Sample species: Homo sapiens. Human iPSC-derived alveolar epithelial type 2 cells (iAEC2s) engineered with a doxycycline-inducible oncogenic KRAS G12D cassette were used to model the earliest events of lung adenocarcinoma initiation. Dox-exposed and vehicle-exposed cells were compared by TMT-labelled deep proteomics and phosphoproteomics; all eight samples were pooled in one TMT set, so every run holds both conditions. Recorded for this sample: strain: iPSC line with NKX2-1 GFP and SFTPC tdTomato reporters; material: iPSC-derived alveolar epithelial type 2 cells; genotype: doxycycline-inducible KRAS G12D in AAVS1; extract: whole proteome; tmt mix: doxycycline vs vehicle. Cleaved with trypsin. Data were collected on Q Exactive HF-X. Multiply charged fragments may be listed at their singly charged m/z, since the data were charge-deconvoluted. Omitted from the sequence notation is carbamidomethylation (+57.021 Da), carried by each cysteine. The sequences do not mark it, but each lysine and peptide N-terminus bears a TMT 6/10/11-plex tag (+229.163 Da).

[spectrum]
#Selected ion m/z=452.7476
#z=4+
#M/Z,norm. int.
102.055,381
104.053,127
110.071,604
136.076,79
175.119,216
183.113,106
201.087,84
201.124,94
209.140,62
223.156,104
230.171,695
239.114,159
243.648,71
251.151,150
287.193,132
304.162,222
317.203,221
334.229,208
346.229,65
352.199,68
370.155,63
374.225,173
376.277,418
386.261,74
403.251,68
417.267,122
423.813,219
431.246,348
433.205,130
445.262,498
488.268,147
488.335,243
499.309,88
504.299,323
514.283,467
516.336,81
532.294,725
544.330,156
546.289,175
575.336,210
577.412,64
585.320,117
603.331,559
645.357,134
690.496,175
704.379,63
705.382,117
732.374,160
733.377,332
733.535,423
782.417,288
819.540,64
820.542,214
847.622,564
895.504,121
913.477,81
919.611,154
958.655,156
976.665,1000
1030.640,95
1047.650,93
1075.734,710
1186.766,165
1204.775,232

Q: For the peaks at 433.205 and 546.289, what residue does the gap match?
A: A gap of 113.084 fits leucine or isoleucine (L/I), residue mass 113.084.

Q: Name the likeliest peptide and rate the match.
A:
- SQVMTHLHVIEER	0.99

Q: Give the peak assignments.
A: 102.055 E immonium | 104.053 M immonium | 110.071 H immonium | 175.119 y1 | 230.171 cleaved tag | 304.162 y2 | 317.203 b1 | 352.199 internal THL | 370.155 internal MTH | 417.267 a2 | 433.205 y3 | 445.262 b2 | 516.336 a3 | 544.330 b3 | 546.289 y4 | 603.331 parent^3 | 645.357 y5 | 782.417 y6 | 895.504 y7 | 913.477 b6

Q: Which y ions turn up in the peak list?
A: y1, y2, y3, y4, y5, y6 and y7.